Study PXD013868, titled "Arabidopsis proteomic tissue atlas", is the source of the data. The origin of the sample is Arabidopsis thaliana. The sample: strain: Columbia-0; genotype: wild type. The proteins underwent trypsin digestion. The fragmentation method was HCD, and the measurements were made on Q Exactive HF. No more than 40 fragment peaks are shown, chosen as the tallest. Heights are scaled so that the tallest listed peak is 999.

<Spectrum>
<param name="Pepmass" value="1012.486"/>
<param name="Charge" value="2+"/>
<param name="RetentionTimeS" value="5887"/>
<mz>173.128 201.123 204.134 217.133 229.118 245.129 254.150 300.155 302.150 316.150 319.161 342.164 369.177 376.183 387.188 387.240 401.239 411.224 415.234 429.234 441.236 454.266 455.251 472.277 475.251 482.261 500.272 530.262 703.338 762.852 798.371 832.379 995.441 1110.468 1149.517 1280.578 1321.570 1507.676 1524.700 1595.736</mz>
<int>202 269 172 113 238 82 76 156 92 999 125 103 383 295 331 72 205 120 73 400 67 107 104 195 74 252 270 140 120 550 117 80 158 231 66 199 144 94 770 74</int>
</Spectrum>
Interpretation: SIDLAPFGIDYENNVGN[+0.9840]GK
Match confidence: 0.99
PTMs: deamidation on N17; Molecular formula: C89H134N22O32; Matched intensity: 83%; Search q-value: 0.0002; Precursor neutral mass: 2022.957 Da; Order not fixed by the main ion series: S1-I2, P6-F7, G8-I9, G18-K19
Explained peaks:
a(2) 173.128
b(2) 201.123
y(2) 204.134
internal PF-28 217.133
internal ID 229.118
internal PF 245.129
internal DLA 300.155
internal PFG 302.150
b(3) 316.150
y(3) 319.161
y(4) 376.183
a(4) 401.239
b(4)-18 411.224
internal PFGI 415.234
b(4) 429.234
a(5) 472.277
y(5) 475.251
b(5)-18 482.261
b(5) 500.272
internal PFGID 530.262
y(7) 703.338
y(14)^2 762.852
y(15)^2 798.371
y(8) 832.379
y(9) 995.441
y(10) 1110.468
y(12) 1280.578
y(14)-17 1507.676
y(14) 1524.700
y(15) 1595.736